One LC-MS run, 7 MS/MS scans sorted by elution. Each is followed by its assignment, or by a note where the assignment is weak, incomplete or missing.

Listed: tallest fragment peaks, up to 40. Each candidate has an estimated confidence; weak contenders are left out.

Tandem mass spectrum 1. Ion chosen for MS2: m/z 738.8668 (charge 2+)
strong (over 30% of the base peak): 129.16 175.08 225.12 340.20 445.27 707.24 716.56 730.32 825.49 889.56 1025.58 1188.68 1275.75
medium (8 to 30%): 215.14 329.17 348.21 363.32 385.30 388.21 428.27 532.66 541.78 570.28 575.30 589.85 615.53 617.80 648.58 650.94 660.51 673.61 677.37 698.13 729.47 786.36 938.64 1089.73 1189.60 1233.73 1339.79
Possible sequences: {"HSYSLGATGAIM[+15.9949]PR": "secure"}
Chemical formula: C63H101N19O20S
Precursor mass error: -0.0 ppm
Bonds covered: 8 of 13
Neutral mass: 1475.719 Da
Residues the ladder does not order: S4-L5, G6-A7, G9-A10, I11-P13
Assignments: {"175.08": "y1 +R", "532.66": "y4 +IM[+15.9949]P", "660.51": "y6 +GA", "889.56": "y9 +GAT", "445.27": "y9²⁺", "1089.73": "y11 +SL", "1339.79": "y13 +SY", "225.12": "b2 +HS", "388.21": "b3 +Y", "716.56": "b7", "570.28": "b5-H2O", "730.32": "prec-H2O²⁺"}

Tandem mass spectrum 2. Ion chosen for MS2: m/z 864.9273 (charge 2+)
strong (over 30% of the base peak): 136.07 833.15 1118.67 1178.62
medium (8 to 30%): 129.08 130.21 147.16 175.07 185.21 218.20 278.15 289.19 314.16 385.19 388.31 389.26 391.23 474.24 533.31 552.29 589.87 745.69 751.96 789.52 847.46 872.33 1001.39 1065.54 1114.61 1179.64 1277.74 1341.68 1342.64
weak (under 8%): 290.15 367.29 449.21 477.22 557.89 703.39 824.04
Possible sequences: {"RLTSM[+15.9949]SEDELYVAAK": "probable"}
Chemical formula: C73H121N19O27S
Precursor mass error: +0.0 ppm
Bonds covered: 6 of 14
Neutral mass: 1727.840 Da
Residues the ladder does not order: R1-E9
Assignments: {"147.16": "y1 +K", "218.20": "y2 +A", "289.19": "y3 +A", "388.31": "y4 +V", "1065.54": "b9", "1178.62": "b10 +L", "589.87": "b10²⁺", "1341.68": "b11 +Y", "129.08": "a1 or y1-H2O", "533.31": "y5-H2O or b9²⁺", "136.07": "imm. Y", "1179.64": "b10 M+1", "1342.64": "b11 M+1"}

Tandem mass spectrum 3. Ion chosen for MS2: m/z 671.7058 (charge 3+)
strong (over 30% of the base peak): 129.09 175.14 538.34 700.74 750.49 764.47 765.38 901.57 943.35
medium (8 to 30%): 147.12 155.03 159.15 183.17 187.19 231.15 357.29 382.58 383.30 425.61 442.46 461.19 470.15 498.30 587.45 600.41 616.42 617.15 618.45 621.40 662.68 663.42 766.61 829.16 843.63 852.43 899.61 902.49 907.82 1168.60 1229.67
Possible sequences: {"KAEWVGLAEKHPELLHR": "secure"}
Chemical formula: C92H145N27O24
Precursor mass error: -0.0 ppm
Bonds covered: 8 of 16
Neutral mass: 2012.096 Da
Residues the ladder does not order: E3-V5, G6-L7, A8-K10, P12-E13, L14-H16
Assignments: {"175.14": "y1 +R", "538.34": "y4 +LLH", "764.47": "y6 +PE", "901.57": "y7 +H", "1229.67": "y10 +AEK", "700.74": "y12²⁺ +GL", "907.82": "y15²⁺ +EWV", "943.35": "y16²⁺ +A", "183.17": "b2-NH3", "498.30": "b4-NH3", "616.42": "b11-H2O²⁺", "159.15": "imm. W", "765.38": "y6 M+1", "902.49": "y7 M+1"}

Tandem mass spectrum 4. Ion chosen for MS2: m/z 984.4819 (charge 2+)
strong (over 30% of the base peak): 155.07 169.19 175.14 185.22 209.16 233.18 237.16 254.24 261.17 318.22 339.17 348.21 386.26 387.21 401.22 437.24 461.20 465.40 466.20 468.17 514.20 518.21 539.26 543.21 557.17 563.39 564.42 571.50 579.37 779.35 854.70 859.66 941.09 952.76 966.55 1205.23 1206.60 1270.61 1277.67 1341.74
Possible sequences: {"M[+15.9949]IGPVIAEFASQEM[+15.9949]KER": "secure"}
Chemical formula: C84H138N22O28S2
Precursor mass error: +0.0 ppm
Bonds covered: 8 of 16
Neutral mass: 1966.949 Da
Residues the ladder does not order: M1-I2, P4-V5, F9-E13, M14-E16
Assignments: {"175.14": "y1 +R", "579.37": "y4 +M[+15.9949]KE", "571.50": "y9²⁺", "1270.61": "y10 +E", "1341.74": "y11 +A", "854.70": "y15²⁺", "261.17": "b2 +M[+15.9949]I", "318.22": "b3 +G", "514.20": "b5 +PV", "233.18": "a2"}

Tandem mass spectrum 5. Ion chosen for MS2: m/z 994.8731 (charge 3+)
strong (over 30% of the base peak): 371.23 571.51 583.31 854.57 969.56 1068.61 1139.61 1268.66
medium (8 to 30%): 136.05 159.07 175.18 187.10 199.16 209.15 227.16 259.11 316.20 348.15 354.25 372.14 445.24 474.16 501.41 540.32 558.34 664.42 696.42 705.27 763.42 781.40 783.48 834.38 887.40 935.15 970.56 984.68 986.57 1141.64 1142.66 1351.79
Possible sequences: {"HASLATTVYGLGTVDGINAAGLGVHALYLK": "uncertain"}
Neutral mass: 2981.597 Da
Assignments: {"1141.64": "y11", "935.15": "y19²⁺", "209.15": "b2 +HA", "781.40": "b8", "501.41": "b10²⁺ +YG", "854.57": "b27³⁺", "763.42": "b8-H2O or b16-H2O²⁺", "136.05": "imm. Y", "1142.66": "y11 M+1"}

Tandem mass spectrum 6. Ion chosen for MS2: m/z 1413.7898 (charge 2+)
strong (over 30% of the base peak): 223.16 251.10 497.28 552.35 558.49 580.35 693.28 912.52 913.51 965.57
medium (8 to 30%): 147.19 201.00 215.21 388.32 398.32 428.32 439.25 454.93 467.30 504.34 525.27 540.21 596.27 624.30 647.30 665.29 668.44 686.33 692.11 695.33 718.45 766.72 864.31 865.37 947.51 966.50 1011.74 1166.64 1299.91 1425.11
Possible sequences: {"HISELIGNTPLVQLNSVVPEGAGLVAAK": "probable"}
Chemical formula: C126H212N34O39
Precursor mass error: -0.0 ppm
Bonds covered: 13 of 27
Neutral mass: 2825.565 Da
Residues the ladder does not order: H1-I2, S3-E4, G7-N8, P10-Q13, L14-V17, P19-E20, G21-A22, G23-L24, V25-A27
Assignments: {"147.19": "y1 +K", "388.32": "y4 +VAA", "558.49": "y6 +GL", "686.33": "y8 +GA", "912.52": "y10 +PE", "1011.74": "y11 +V", "1425.11": "y15", "251.10": "b2 +HI", "467.30": "b4 +SE", "580.35": "b5 +L", "693.28": "b6 +I", "864.31": "b8 +GN", "965.57": "b9 +T", "668.44": "y8-H2O", "947.51": "b9-H2O", "223.16": "a2", "439.25": "a4", "552.35": "a5", "665.29": "a6", "913.51": "y10 M+1", "966.50": "b9 M+1"}

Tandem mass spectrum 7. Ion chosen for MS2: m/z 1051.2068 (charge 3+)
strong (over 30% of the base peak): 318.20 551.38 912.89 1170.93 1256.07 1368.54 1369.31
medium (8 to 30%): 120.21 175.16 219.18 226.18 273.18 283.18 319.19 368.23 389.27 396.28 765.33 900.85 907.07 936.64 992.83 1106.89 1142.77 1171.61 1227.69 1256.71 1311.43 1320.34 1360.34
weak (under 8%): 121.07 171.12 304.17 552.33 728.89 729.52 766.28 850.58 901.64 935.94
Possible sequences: {"IGFVPQGIGADLIATIEGFSREDVDAYAAR": "probable"}
Chemical formula: C141H219N37O45
Precursor mass error: -0.0 ppm
Bonds covered: 13 of 29
Neutral mass: 3150.599 Da
Residues the ladder does not order: I1-G2, P5-Q6, G7-I8, G9-A10, D11-L12, T15-E17, G18-D23, V24-D25, A26-A29
Assignments: {"175.16": "y1 +R", "551.38": "y5", "765.33": "y7 +VD", "728.89": "y13²⁺", "900.85": "y16²⁺ +TIE", "935.94": "y17²⁺ +A", "992.83": "y18²⁺ +I", "1106.89": "y20²⁺ +DL", "1170.93": "y22²⁺ +GA", "1256.07": "y24²⁺ +GI", "1368.54": "y26²⁺ +PQ", "912.89": "y26³⁺", "171.12": "b2 +IG", "318.20": "b3 +F", "389.27": "a4", "120.21": "imm. F", "552.33": "y5 M+1", "766.28": "y7 M+1"}

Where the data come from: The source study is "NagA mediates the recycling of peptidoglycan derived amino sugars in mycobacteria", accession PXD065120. Sample: Mycolicibacterium smegmatis. Experimental condition: material: whole cells; medium: Middlebrook 7H9; time: mid-exponential phase (OD600 0.8); genotype: wild type. The peptides come from proteins digested with trypsin. The data come from Orbitrap Fusion. Low-resolution MS/MS; allow 0.5 m/z on fragment masses.